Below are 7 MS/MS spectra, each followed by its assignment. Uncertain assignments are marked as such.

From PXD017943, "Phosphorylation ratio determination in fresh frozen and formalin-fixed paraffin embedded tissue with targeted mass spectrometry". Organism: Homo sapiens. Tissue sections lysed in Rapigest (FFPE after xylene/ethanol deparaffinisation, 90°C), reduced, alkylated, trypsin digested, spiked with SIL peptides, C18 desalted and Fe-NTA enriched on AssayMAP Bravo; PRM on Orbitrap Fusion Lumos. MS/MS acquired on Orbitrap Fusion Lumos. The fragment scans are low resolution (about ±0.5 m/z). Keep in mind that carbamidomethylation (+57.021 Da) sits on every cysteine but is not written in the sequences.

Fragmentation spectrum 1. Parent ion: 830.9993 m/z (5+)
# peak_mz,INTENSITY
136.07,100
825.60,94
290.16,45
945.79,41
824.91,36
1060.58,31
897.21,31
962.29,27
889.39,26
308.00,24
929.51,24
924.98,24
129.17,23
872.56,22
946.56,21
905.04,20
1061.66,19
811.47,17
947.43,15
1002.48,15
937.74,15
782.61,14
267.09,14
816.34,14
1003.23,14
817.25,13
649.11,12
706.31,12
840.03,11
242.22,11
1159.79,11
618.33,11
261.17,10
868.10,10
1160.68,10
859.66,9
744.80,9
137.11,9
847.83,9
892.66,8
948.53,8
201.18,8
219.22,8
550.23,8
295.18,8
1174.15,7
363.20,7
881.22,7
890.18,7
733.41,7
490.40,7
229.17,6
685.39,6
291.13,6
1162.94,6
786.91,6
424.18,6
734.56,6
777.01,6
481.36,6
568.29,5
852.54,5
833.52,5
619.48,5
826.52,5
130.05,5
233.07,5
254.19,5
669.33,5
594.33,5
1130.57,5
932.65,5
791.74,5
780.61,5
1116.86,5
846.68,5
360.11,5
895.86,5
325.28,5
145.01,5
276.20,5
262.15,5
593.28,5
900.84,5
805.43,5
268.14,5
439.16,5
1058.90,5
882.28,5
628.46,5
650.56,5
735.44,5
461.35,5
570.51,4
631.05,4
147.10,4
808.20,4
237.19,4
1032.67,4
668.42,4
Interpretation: GSYMEVEDNRS[Phospho]QVETDDLILKPGVVHVIDVDRGEEK (prob. 65%) / GSYMEVEDNRSQVET[Phospho]DDLILKPGVVHVIDVDRGEEK (prob. 35%)
From protein: Aquaporin-4 (AQP4, P55087)
Species: Homo sapiens
Peak annotations for the first candidate:
- 147.10: y(1) +K
- 276.20: y(2) +E
- 618.33: y(5) +RGE
- 733.41: y(6) +D
- 1060.58: y(9) +IDV
- 1159.79: y(10) +V
- 824.91: y(15)(2+)
- 945.79: y(17)(2+) +LK
- 1002.48: y(18)(2+) +I
- 706.31: y(19)(3+) +L
- 744.80: y(20)(3+) +D
- 859.66: y(23)(3+) +ETD
- 892.66: y(24)(3+) +V
- 145.01: b(2) +GS
- 308.00: b(3) +Y
- 439.16: b(4) +M
- 568.29: b(5) +E
- 129.17: y(1)-H2O
- 290.16: b(3)-H2O
- 550.23: b(5)-H2O
- 649.11: y(11)(2+) or b(6)-H2O
- 811.47: parent-H3PO4(5+)
- 136.07: Y immonium
- 619.48: y(5) M+1
- 1061.66: y(9) M+1

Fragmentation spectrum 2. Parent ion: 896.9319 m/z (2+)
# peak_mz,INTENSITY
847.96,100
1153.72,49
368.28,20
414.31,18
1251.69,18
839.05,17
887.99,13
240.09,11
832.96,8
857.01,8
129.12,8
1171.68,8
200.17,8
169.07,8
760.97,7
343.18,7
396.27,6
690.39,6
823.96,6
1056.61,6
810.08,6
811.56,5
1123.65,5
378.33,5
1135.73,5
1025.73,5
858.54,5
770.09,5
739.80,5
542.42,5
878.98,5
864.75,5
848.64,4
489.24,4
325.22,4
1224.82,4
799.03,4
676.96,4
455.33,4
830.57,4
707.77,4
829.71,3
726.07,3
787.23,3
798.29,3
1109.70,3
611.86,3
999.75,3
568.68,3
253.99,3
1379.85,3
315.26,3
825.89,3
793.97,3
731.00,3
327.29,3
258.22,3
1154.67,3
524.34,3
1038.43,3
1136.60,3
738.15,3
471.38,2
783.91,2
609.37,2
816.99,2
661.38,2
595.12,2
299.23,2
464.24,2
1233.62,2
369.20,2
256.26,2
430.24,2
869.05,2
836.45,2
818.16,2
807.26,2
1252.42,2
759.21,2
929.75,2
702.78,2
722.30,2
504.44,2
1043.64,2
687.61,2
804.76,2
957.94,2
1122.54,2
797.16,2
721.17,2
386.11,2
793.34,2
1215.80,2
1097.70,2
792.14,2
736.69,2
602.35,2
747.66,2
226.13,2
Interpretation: SSPAAKPGSTPSRPSS[Phospho]AK (prob. 25%) / SSPAAKPGSTPSRPS[Phospho]SAK (prob. 20%) / SSPAAKPGSTPS[Phospho]RPSSAK (prob. 20%) / SSPAAKPGST[Phospho]PSRPSSAK (prob. 20%)
From protein: Microtubule-associated protein RP/EB family member 2 (MAPRE2, Q15555)
Species: Homo sapiens
Peak annotations for the first candidate:
- 1251.69: y(12)
- 1379.85: y(13) +K
- 343.18: b(4)
- 414.31: b(5) +A
- 542.42: b(6) +K
- 1224.82: b(13)
- 368.28: y(3)-NH3
- 455.33: y(4)-NH3
- 471.38: y(5)-H3PO4
- 811.56: y(8)-H3PO4
- 1056.61: y(11)-H3PO4
- 1153.72: y(12)-H3PO4
- 1233.62: y(12)-H2O
- 325.22: b(4)-H2O
- 396.27: b(5)-H2O
- 524.34: b(6)-H2O
- 315.26: a(4)
- 847.96: parent-H3PO4(2+)
- 887.99: parent-H2O(2+)
- 369.20: y(3)-NH3 M+1

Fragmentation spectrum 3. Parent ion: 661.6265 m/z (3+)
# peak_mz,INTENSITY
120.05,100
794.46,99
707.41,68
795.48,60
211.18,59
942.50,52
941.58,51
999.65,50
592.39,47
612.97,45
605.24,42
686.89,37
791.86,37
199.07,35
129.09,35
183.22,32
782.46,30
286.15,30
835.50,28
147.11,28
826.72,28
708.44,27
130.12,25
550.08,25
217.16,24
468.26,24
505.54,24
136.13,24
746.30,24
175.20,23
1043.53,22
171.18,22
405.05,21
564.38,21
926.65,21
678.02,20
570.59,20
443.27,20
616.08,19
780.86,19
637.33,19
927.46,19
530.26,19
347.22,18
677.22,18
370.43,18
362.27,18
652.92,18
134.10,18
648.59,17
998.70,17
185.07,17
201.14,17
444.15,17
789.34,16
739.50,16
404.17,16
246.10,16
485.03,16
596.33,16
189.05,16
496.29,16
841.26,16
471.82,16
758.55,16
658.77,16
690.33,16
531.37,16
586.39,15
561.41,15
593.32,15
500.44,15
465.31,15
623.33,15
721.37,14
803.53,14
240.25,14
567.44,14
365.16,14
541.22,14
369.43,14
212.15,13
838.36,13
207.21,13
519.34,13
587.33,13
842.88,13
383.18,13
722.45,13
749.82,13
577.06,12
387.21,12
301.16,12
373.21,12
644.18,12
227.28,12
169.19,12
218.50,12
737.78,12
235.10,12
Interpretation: ESSPLYS[Phospho]PTFSDSTSAVK (prob. 85%) / ESS[Phospho]PLYSPTFSDSTSAVK (prob. 5%)
Error: +1.0 ppm
Matched intensity: 30%
From protein: Microtubule-associated protein 1B (MAP1B, P46821)
Species: Homo sapiens
Residues the ladder does not order: E1-S2, S3-P4, L5-S7, P8-T9, S13-V17
Peak annotations for the first candidate:
- 147.11: y(1) +K
- 592.39: y(6)
- 707.41: y(7) +D
- 794.46: y(8) +S
- 941.58: y(9) +F
- 570.59: y(11)(2+) +PT
- 791.86: y(14)(2+) +LYS[Phospho]
- 217.16: b(2) +ES
- 129.09: y(1)-H2O
- 286.15: b(3)-H2O
- 383.18: b(4)-H2O
- 496.29: b(5)-H2O
- 120.05: F immonium
- 136.13: Y immonium
- 593.32: y(6) M+1
- 708.44: y(7) M+1
- 795.48: y(8) M+1

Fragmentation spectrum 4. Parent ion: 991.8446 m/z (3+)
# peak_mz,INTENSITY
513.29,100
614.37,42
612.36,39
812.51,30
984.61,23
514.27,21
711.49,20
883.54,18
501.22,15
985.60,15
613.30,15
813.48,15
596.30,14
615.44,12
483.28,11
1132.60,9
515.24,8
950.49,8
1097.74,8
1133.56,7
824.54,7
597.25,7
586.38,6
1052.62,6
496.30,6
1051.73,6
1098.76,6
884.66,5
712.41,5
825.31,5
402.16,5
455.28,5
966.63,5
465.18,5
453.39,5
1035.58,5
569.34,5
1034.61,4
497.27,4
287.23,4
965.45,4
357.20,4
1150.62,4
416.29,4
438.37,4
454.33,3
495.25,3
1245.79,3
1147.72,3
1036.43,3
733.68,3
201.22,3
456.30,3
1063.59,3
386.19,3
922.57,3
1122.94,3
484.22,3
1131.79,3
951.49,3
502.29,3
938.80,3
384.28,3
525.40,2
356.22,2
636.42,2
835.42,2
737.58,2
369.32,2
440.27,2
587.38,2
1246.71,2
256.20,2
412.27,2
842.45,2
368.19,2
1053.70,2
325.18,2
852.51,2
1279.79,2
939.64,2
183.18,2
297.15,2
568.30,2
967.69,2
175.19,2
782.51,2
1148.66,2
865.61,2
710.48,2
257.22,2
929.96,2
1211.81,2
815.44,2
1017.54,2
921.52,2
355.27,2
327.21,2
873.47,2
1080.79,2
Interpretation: VGSAADIPINISETDLS[Phospho]LLTATVVPPSGR (prob. 55%) / VGSAADIPINIS[Phospho]ETDLSLLTATVVPPSGR (prob. 25%) / VGSAADIPINISET[Phospho]DLSLLTATVVPPSGR (prob. 20%)
From protein: Filamin-A (FLNA, P21333)
Species: Homo sapiens
Peak annotations for the first candidate:
- 175.19: y(1) +R
- 416.29: y(4) +PSG
- 513.29: y(5) +P
- 612.36: y(6) +V
- 711.49: y(7) +V
- 812.51: y(8) +T
- 883.54: y(9) +A
- 984.61: y(10) +T
- 1097.74: y(11) +L
- 386.19: b(5)
- 501.22: b(6) +D
- 614.37: b(7) +I
- 824.54: b(9) +PI
- 1051.73: b(11) +NI
- 496.30: y(5)-NH3
- 966.63: y(10)-H2O
- 1131.79: y(22)-H3PO4(2+)
- 1245.79: y(24)-H3PO4(2+)
- 368.19: b(5)-H2O
- 483.28: b(6)-H2O
- 596.30: b(7)-H2O
- 1034.61: b(11)-NH3
- 484.22: b(6)-H2O M+1
- 502.29: b(6) M+1
- 514.27: y(5) M+1
- 597.25: b(7)-H2O M+1
- 613.30: y(6) M+1
- 615.44: b(7) M+1
- 712.41: y(7) M+1
- 813.48: y(8) M+1
- 884.66: y(9) M+1
- 967.69: y(10)-H2O M+1
- 985.60: y(10) M+1
- 1098.76: y(11) M+1

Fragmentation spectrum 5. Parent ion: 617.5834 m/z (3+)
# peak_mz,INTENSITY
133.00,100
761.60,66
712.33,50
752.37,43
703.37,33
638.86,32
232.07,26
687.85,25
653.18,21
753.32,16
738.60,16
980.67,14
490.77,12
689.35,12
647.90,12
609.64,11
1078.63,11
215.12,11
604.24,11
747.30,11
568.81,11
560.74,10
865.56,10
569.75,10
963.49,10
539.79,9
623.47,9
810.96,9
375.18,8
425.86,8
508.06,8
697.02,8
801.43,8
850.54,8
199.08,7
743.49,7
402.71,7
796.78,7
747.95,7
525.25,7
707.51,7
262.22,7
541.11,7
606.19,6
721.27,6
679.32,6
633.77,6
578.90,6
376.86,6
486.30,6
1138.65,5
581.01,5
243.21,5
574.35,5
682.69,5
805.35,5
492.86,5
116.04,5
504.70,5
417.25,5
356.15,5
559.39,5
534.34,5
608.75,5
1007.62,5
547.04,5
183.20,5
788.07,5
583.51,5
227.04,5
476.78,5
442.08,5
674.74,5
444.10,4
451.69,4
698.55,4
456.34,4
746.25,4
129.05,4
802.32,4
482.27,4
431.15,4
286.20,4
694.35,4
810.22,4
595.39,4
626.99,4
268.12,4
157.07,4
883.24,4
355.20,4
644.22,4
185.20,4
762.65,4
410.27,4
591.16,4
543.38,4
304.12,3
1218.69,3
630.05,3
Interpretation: FRIS[Phospho]HELDSAS[Phospho]SEVN (prob. 85%) / FRIS[Phospho]HELDS[Phospho]ASSEVN (prob. 10%)
Error: -0.1 ppm
Matched intensity: 46%
From protein: Osteopontin (SPP1, P10451)
Species: Homo sapiens
Residues the ladder does not order: S4-H5, S9-E13
Peak annotations for the first candidate:
- 133.00: y(1) +N
- 232.07: y(2) +V
- 568.81: y(14)(3+)
- 304.12: b(2) +FR
- 417.25: b(3) +I
- 721.27: b(5) +S[Phospho]H
- 425.86: b(6)(2+) +E
- 963.49: b(7) +L
- 482.27: b(7)(2+)
- 1078.63: b(8) +D
- 539.79: b(8)(2+)
- 215.12: y(2)-NH3
- 286.20: b(2)-H2O
- 486.30: b(4)-H3PO4
- 623.47: b(5)-H3PO4
- 703.37: b(5)-H2O
- 752.37: b(6)-H3PO4
- 376.86: b(6)-H3PO4(2+)
- 865.56: b(7)-H3PO4
- 490.77: b(8)-H3PO4(2+)
- 534.34: b(9)-H3PO4(2+)
- 1138.65: b(10)-H3PO4
- 653.18: b(11)-H3PO4(2+)
- 697.02: b(12)-H3PO4(2+)
- 761.60: b(13)-H3PO4(2+)
- 753.32: b(6)-H3PO4 M+1

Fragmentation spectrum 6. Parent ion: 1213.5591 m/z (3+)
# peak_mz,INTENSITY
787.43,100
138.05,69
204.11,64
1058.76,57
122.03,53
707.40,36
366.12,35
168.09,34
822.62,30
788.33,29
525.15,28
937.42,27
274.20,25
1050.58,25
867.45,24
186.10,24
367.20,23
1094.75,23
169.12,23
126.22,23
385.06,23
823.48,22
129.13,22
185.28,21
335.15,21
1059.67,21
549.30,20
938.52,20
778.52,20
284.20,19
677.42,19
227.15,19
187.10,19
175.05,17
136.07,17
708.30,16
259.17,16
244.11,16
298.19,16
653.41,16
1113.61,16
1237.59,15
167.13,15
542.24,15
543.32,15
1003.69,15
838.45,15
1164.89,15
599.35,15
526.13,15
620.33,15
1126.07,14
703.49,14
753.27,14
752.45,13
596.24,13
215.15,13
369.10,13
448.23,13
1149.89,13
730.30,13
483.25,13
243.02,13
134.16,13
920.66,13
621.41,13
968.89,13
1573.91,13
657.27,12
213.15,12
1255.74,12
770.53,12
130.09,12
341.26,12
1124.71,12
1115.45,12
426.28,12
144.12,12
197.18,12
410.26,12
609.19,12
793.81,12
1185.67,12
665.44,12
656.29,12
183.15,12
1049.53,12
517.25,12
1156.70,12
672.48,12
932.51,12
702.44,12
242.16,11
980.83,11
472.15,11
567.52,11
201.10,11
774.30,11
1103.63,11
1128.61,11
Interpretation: no peptide assigned

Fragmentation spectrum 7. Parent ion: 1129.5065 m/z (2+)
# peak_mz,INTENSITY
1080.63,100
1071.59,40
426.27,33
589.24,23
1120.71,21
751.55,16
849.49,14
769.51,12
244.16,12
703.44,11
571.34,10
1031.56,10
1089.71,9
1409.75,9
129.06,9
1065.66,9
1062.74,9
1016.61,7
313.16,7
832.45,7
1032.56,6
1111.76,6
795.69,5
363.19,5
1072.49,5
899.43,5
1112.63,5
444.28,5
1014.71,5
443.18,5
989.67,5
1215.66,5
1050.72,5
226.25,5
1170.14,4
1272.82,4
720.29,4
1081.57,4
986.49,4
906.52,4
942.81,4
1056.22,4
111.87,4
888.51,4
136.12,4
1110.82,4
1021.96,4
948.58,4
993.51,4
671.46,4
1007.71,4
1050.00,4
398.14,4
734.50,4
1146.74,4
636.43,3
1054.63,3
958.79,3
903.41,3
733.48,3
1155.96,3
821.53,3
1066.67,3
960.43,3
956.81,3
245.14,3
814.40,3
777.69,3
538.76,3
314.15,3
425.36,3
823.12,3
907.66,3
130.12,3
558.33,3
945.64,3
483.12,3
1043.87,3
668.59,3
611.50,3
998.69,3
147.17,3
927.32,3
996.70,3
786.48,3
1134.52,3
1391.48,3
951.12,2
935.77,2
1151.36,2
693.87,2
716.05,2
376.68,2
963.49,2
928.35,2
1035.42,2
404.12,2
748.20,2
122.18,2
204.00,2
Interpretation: RSS[Phospho]LPLDHGSPAQENPESEK (prob. 50%) / RS[Phospho]SLPLDHGSPAQENPESEK (prob. 45%)
From protein: DENN domain-containing protein 4C (DENND4C, Q5VZ89)
Species: Homo sapiens
Peak annotations for the first candidate:
- 147.17: y(1) +K
- 363.19: y(3) +SE
- 589.24: y(5) +PE
- 703.44: y(6) +N
- 960.43: y(8) +QE
- 1031.56: y(9) +A
- 1215.66: y(11) +SP
- 1409.75: y(13) +HG
- 244.16: b(2) +RS
- 734.50: b(6)
- 849.49: b(7) +D
- 986.49: b(8) +H
- 571.34: y(5)-H2O
- 814.40: y(7)-H2O
- 226.25: b(2)-H2O
- 313.16: b(3)-H3PO4
- 426.27: b(4)-H3PO4
- 636.43: b(6)-H3PO4
- 751.55: b(7)-H3PO4
- 888.51: b(8)-H3PO4
- 945.64: b(9)-H3PO4
- 1032.56: b(10)-H3PO4
- 769.51: b(14)-H2O(2+)
- 821.53: a(7)
- 129.06: a(1) or y(1)-H2O
- 1080.63: parent-H3PO4(2+)
- 1120.71: parent-H2O(2+)